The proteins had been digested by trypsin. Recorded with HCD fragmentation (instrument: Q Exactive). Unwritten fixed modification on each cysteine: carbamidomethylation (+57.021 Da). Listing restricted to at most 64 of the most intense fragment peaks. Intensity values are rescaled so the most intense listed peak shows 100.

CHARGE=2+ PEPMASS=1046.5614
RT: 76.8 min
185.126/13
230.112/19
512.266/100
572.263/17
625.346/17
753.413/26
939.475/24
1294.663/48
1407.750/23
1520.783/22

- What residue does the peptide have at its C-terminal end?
  Arginine, written R.

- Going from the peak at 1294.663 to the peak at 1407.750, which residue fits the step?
  Spacing 113.087 -> leucine or isoleucine (L/I), residue mass 113.084.

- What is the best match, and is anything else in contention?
  1. DNTQLLINQLWQLPTER[+10.0083], 99%

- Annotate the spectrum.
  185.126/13 [y1]
230.112/19 [TQ internal]
512.266/100 [y4]
572.263/17 [b5]
625.346/17 [y5]
753.413/26 [y6]
939.475/24 [y7]
1294.663/48 [y10]
1407.750/23 [y11]
1520.783/22 [?]

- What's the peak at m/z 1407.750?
  The ion y11 accounts for m/z 1407.750: the last 11 residues (INQLWQLPTER), charge 1+.

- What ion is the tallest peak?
  The ion y4 gives the peak at m/z 512.266; it corresponds to the last 4 residues (PTER), charge 1+.

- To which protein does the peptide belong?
  Ribosome biogenesis regulatory protein homolog (RRS1, Q15050), residues 67 to 83.